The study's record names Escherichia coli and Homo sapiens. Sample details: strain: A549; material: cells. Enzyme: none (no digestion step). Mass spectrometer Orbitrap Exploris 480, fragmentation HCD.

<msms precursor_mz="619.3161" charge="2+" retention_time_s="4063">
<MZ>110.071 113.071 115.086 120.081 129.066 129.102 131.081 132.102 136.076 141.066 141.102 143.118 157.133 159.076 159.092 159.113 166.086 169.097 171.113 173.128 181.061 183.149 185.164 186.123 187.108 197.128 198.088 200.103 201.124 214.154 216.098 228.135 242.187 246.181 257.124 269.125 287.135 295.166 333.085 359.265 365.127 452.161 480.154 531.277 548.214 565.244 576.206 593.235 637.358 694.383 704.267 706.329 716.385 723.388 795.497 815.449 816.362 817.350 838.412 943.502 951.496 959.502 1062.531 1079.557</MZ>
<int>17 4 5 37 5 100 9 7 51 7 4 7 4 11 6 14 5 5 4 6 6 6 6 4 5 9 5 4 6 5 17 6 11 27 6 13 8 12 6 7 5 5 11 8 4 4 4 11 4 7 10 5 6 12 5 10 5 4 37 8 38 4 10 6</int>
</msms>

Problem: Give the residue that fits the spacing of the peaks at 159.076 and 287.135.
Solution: They sit 128.059 apart, and that matches glutamine (Q) (residue mass 128.059).

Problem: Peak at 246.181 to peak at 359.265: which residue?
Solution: A gap of 113.084 fits leucine or isoleucine (L/I), residue mass 113.084.

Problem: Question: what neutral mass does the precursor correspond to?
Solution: Neutral mass: 1236.618 Da; formula: (m/z − 1.00728) × 2.

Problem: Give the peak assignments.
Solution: 246.181 is y2 +KV | 359.265 is y3 +L | 723.388 is y6 +CNF | 838.412 is y7 +D | 951.496 is y8 +L | 1079.557 is y9 +Q | 159.076 is b2 +AS | 287.135 is b3 +Q | 1062.531 is y9-NH3 | 531.277 is y9-H2O^2 | 141.066 is b2-H2O | 269.125 is b3-H2O | 131.081 is a2 | 333.085 is int(DCN) | 365.127 is int(CNF) | 480.154 is int(DCNF) | 120.081 is Imm-F

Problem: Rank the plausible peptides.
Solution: ASQLDCNFLKV - 99%

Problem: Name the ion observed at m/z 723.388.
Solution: The identity of the m/z 723.388 peak is y6: the last 6 residues (CNFLKV), charge 1+.

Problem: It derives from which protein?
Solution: 26S proteasome regulatory subunit 10B (PSMC6, P62333, Homo sapiens), residues 188 to 198.

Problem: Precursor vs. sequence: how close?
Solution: Compared with the calculated m/z (619.3159), the error amounts to +0.3 ppm.